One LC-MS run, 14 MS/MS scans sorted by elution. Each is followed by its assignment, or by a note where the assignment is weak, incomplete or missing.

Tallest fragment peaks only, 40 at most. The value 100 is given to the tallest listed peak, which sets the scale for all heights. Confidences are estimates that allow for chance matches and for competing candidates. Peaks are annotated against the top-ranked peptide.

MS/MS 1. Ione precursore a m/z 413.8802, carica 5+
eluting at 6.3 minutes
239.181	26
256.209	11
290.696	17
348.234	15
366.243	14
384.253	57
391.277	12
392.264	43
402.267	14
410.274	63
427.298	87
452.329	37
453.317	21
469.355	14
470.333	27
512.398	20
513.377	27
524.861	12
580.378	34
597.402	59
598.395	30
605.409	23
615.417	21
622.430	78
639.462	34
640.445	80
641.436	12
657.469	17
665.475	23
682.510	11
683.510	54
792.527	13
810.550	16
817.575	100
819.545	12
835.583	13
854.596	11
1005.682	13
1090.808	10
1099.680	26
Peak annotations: nothing assigned
Candidates: unassigned

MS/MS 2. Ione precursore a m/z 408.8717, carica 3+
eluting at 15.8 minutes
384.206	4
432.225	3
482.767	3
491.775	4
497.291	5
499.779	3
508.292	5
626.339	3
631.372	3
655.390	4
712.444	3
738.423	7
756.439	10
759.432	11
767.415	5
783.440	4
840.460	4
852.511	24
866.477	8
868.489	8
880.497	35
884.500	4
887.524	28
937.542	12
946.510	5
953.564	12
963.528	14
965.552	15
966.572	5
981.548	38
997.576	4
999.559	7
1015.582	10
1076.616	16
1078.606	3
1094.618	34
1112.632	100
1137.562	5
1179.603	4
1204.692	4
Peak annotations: nothing assigned
Candidates: unidentified

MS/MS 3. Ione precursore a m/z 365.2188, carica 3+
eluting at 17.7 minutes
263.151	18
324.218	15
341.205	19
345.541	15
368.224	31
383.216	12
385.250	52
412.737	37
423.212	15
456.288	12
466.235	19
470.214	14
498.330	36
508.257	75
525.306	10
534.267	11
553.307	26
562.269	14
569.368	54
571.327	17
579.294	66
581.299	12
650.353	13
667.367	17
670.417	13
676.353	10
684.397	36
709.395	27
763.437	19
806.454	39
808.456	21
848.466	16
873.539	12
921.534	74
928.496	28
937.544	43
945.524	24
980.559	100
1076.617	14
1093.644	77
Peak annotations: 263.151 = b4++, 368.224 = y3-NH3, 385.250 = y3, 498.330 = y4, 508.257 = b4-NH3, 553.307 = internal PRDAL, 569.368 = y5, 579.294 = b5-NH3, 650.353 = internal PRDALP, 667.367 = y6-NH3, 684.397 = y6, 709.395 = b6, 806.454 = b7, 937.544 = y8, 945.524 = b8-NH3, 1093.644 = precursor
Candidates:
1. RPRDALPRL (probable)
Formula: C47H84N18O12
Protein: Dynein axonemal assembly factor 5 (DNAAF5, Q86Y56)
Residues the ladder does not order: P2-R3, R8-L9

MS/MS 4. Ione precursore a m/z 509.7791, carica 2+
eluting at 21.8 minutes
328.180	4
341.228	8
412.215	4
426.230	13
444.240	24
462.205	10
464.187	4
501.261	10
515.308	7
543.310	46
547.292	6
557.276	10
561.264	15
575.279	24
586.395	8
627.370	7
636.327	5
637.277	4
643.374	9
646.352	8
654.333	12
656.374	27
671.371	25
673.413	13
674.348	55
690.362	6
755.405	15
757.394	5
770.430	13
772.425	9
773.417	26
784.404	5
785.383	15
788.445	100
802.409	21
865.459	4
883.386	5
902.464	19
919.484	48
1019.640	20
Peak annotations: 328.180 = y3-NH3, 444.240 = internal DSKI, 462.205 = internal MDSK, 501.261 = precursor-NH3++, 561.264 = b5, 646.352 = a6, 673.413 = y6, 674.348 = b6, 755.405 = b7-H2O, 770.430 = y7-H2O, 773.417 = b7, 788.445 = y7, 902.464 = y8-NH3, 919.484 = y8
Candidates:
1. VMDSKIVQV (confident)
Formula: C44H79N11O14S
Residues the ladder does not order: S4-K5, Q8-V9

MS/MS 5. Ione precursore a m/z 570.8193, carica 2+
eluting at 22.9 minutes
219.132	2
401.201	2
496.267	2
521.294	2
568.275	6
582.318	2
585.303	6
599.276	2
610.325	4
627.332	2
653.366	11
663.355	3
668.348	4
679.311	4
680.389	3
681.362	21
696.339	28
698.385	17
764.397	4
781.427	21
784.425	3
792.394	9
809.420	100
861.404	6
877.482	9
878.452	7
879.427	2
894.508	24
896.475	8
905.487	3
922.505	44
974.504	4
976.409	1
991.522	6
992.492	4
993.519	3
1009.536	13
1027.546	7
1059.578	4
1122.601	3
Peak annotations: nothing assigned
Candidates: none found
Seems to contain ions of: IPRENAQISL/2 at m/z 570.82, with 219.132 = y2, 610.325 = b5, 681.362 = b6, 809.420 = b7, 922.505 = b8, 1009.536 = b9, 1027.546 = y9

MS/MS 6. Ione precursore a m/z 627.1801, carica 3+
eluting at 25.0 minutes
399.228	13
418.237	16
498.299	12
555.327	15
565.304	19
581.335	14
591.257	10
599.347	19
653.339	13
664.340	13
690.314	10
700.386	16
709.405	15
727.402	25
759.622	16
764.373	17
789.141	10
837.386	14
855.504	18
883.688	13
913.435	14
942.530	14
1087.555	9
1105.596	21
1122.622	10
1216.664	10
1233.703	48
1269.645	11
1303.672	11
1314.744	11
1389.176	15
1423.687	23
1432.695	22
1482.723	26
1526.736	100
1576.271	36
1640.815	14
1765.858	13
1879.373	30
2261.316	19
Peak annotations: nothing assigned
Candidates: unassigned

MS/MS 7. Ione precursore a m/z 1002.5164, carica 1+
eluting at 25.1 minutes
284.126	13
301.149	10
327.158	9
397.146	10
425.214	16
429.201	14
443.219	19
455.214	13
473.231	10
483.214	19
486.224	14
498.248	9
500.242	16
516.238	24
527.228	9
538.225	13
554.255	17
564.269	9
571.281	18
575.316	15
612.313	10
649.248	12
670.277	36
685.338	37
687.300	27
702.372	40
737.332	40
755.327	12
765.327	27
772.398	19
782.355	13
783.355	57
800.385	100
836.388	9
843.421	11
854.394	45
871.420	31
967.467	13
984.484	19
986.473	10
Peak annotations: 301.149 = b3, 429.201 = b4, 516.238 = b5, 670.277 = b7-NH3, 687.300 = b7, 702.372 = y7, 772.398 = a8, 783.355 = b8-NH3, 800.385 = b8, 843.421 = a9, 854.394 = b9-NH3, 871.420 = b9
Candidates:
1. NSVQSGNLAL (probable)
Formula: C41H71N13O16
Protein: Polypyrimidine tract-binding protein 1 (PTBP1, P26599)
Residues the ladder does not order: N1-V3, G6-N7

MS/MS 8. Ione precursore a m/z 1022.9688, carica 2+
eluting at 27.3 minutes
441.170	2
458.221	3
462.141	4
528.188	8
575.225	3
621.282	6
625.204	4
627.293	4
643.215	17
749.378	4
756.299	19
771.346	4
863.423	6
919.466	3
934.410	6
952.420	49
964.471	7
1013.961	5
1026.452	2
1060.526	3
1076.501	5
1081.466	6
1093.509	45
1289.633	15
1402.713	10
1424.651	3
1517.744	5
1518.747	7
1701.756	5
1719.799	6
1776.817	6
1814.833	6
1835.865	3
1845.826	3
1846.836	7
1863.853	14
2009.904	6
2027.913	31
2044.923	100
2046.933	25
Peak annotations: nothing assigned
Candidates: no confident match

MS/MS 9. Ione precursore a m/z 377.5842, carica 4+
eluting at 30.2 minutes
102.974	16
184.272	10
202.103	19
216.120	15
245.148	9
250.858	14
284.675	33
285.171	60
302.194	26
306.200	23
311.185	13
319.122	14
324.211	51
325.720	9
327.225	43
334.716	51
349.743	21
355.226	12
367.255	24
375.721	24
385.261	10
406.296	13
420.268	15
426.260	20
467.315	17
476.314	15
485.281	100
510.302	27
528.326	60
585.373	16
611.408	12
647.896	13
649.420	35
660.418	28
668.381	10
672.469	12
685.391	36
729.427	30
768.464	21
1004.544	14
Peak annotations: nothing assigned
Candidates: none found

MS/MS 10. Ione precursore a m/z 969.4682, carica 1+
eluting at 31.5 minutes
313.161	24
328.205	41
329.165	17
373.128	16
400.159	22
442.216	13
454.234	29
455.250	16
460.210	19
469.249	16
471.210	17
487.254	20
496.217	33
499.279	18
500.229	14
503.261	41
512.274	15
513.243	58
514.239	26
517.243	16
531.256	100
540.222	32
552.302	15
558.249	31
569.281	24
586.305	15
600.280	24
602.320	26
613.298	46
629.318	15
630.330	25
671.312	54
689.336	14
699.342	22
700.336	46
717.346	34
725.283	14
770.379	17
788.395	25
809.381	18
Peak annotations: 400.159 = b4-H2O, 503.261 = a5, 513.243 = b5-H2O, 514.239 = b5-NH3, 531.256 = b5, 552.302 = y5, 613.298 = b6-NH3, 630.330 = b6, 699.342 = b7-H2O, 700.336 = b7-NH3, 717.346 = b7, 770.379 = b8-H2O, 788.395 = b8
Candidates:
1. AMTNLVSAY (probable)
Formula: C42H68N10O14S
Protein: COP9 signalosome complex subunit 2 (COPS2, P61201)
Residues the ladder does not order: A1-N4

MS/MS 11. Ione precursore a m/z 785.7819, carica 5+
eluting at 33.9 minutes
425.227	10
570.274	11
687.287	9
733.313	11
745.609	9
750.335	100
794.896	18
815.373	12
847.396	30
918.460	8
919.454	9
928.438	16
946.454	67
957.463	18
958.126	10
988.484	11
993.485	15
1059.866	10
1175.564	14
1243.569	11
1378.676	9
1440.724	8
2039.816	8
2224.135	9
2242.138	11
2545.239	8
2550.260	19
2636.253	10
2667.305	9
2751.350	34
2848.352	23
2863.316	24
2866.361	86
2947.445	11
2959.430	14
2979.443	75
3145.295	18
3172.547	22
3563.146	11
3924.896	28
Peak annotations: nothing assigned
Candidates: none found

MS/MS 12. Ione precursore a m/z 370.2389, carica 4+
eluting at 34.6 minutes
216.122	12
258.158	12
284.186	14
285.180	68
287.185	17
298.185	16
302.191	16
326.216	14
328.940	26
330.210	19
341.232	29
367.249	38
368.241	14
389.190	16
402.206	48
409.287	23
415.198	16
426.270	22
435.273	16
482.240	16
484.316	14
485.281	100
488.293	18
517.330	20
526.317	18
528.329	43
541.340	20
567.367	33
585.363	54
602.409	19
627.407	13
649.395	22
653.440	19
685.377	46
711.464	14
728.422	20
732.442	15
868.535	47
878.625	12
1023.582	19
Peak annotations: nothing assigned
Candidates: no reliable match

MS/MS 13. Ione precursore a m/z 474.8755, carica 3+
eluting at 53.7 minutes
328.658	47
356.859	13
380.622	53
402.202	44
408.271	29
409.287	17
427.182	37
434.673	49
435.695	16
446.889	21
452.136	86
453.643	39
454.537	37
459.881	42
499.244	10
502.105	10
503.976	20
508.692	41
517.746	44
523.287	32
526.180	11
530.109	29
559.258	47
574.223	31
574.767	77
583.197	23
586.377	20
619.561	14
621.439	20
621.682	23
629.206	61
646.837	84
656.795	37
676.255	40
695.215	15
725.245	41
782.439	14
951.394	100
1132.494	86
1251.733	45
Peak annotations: nothing assigned
Candidates: unassigned

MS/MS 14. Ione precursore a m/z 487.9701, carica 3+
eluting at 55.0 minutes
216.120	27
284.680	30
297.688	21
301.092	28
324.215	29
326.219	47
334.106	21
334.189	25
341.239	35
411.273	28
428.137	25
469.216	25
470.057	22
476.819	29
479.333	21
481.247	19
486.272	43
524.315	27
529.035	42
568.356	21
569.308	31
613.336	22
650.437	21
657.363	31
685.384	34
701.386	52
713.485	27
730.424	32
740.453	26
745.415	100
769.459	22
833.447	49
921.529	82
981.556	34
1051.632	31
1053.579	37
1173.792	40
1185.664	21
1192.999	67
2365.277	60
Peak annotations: nothing assigned
Candidates: no confident match

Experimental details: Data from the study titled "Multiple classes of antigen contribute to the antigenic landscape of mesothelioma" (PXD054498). Species: Homo sapiens. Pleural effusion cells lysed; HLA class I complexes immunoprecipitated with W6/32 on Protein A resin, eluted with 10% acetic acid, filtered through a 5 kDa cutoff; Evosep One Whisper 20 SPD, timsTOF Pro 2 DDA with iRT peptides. Sample details: material: pleural effusion cells; clinical group: epithelioid malignant pleural mesothelioma; extract: HLA class I peptides (W6/32 immunoprecipitation). The workflow contained no protease digestion step. The mass spectrometer was Bruker Daltonics timsTOF series.